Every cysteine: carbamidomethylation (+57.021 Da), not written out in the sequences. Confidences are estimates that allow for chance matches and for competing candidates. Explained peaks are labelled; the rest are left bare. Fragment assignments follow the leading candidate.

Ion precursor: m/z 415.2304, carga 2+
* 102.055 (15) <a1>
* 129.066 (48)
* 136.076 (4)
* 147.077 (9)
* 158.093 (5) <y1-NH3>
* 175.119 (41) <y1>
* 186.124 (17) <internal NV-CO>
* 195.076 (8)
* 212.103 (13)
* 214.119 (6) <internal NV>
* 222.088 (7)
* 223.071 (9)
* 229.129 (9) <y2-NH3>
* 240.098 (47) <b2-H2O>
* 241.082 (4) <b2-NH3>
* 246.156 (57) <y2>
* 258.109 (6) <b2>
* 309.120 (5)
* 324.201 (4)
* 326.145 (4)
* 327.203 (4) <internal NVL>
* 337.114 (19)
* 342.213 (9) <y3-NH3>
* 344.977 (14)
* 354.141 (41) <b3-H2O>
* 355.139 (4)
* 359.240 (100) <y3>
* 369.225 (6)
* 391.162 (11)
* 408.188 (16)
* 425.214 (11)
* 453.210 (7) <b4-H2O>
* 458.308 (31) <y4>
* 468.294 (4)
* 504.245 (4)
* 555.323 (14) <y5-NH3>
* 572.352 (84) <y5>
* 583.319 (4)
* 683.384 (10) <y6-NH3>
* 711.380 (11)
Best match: EQNVLAR - secure
Theoretical neutral mass: 828.4454 Da; Mass error: +1.1 ppm; Intensity explained: 70%; Bond coverage: 5 of 6; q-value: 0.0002; From protein: Large ribosomal subunit protein uL29m (MRPL4, P36517); Protein positions: 116-122; Species: Saccharomyces cerevisiae; Neutral mass: 828.446 Da

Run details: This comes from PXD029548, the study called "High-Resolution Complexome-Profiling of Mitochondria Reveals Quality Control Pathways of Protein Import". Sample from Saccharomyces cerevisiae. The peptides result from digestion with trypsin. The spectra were recorded on Orbitrap Exploris 480.